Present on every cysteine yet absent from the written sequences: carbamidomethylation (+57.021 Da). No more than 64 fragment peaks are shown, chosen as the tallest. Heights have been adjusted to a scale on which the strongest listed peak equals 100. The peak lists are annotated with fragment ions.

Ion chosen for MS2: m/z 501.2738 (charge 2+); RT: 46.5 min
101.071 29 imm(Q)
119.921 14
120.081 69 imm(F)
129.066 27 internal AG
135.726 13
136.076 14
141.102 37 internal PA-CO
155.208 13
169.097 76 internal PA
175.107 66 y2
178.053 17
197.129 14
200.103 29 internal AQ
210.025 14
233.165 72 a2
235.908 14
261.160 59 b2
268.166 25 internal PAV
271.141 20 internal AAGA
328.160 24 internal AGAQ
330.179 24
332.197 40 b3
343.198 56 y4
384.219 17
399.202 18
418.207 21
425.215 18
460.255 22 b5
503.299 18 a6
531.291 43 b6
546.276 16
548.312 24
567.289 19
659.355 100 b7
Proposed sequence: LFAAGAQPAVG
ID confidence: secure, 99%
Competing matches: -
Modified residues: none; Calculated monoisotopic mass: 1000.5342 Da; Error: -1.1 ppm; Intensity explained: 75%; Bond coverage: 6 of 10; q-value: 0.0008; Termini: one end was not made by the enzyme

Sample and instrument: Proteolytic enzyme: trypsin. Fragmentation by HCD; spectra measured on Q Exactive.